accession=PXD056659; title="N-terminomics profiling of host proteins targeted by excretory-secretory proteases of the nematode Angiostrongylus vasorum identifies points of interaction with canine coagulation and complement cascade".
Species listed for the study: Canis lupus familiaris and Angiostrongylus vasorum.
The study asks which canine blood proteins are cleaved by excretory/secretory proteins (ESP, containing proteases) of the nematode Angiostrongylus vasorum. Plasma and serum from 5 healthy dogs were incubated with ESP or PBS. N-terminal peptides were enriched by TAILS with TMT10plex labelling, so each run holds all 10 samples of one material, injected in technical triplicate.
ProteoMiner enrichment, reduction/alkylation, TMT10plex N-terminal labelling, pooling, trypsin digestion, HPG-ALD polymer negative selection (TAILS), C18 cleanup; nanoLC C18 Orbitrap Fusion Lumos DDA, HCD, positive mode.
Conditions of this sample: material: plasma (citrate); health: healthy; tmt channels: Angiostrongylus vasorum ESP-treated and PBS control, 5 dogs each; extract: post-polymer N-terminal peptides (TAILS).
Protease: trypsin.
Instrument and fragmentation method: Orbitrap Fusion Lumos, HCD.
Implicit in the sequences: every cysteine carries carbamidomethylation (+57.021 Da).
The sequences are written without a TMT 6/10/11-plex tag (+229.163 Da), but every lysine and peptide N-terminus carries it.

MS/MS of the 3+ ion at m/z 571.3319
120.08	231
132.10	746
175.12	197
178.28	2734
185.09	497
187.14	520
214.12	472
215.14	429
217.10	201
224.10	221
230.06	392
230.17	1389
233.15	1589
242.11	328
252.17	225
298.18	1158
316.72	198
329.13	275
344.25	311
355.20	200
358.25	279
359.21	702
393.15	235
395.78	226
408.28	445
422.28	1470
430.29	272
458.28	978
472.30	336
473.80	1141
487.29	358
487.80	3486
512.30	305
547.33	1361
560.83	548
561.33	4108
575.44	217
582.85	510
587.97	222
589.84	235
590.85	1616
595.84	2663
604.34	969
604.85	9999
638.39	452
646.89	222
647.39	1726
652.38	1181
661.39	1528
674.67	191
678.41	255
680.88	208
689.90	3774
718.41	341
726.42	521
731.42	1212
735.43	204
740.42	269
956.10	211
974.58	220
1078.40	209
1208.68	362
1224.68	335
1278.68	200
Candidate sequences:
1. KQQMFSIGTTL - very strong
Modifications: only the fixed ones
Molecular formula: C71[13C]8H132N16[15N]2O21S
Theoretical neutral mass: 1710.9744 Da
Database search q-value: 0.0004
Precursor neutral mass: 1710.974 Da
Cleavage: one end was not made by the enzyme
Order not fixed by the main ion series: K1-Q2
Explained peaks:
- b6++, 604.85
- b5++, 561.33
- b8++, 689.90
- b4++, 487.80
- b6-H2O++, 595.84
- y2, 233.15
- b7++, 661.39
- b3++, 422.28
- cleaved tag, 230.17
- b9-H2O++, 731.42
- b7-H2O++, 652.38
- y1, 132.10
- y2-H2O, 215.14
- b6, 1208.68
- b2++, 358.25
- b9++, 740.42
- Imm-F, 120.08
- b4, 974.58